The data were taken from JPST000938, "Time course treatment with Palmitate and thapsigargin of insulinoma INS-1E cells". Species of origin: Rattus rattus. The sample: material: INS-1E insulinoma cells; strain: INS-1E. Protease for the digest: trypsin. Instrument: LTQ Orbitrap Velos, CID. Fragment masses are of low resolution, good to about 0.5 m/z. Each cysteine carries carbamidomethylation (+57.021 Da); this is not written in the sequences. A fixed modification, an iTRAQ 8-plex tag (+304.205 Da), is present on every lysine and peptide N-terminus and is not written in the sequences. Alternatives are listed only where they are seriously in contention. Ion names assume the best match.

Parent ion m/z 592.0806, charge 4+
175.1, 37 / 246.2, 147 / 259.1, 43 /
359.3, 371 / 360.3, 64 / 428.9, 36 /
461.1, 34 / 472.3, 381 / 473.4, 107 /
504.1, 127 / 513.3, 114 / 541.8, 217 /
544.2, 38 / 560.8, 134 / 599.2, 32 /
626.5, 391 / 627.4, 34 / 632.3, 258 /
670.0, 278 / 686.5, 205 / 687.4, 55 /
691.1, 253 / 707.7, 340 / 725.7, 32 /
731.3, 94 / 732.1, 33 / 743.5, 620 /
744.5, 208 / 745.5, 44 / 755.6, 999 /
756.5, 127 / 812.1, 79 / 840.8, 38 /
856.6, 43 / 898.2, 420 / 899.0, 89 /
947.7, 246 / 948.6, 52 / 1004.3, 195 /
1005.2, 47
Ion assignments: y1 +R = 175.1, y2 +A = 246.2, y3 +L = 359.3, y4 +L = 472.3, y6 +DV = 686.5, y7 +G = 743.5, y8 +I = 856.6, y8(2+) = 428.9, b6(2+) = 513.3, b8(2+) +LI = 626.5, b9(2+) +E = 691.1, b10(2+) +E = 755.6, b11(2+) +I = 812.1, b13(2+) +GD = 898.2, b14(2+) +V = 947.7, b15(2+) +L = 1004.3, y3 M+1 = 360.3, y4 M+1 = 473.4, y6 M+1 = 687.4, y7 M+1 = 744.5
Likeliest peptide: RQESGYLIEEIGDVLLAR
Posterior probability: 0.99
Modifications: only the fixed ones | Theoretical neutral mass: 2364.2956 Da | Error: -1.0 ppm | Share of listed intensity explained: 70% | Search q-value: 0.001 | Protein match: Rho guanine nucleotide exchange factor 1 (Arhgef1, Q9Z1I6) | Protein positions: 480-497 | Measured neutral mass: 2364.293 Da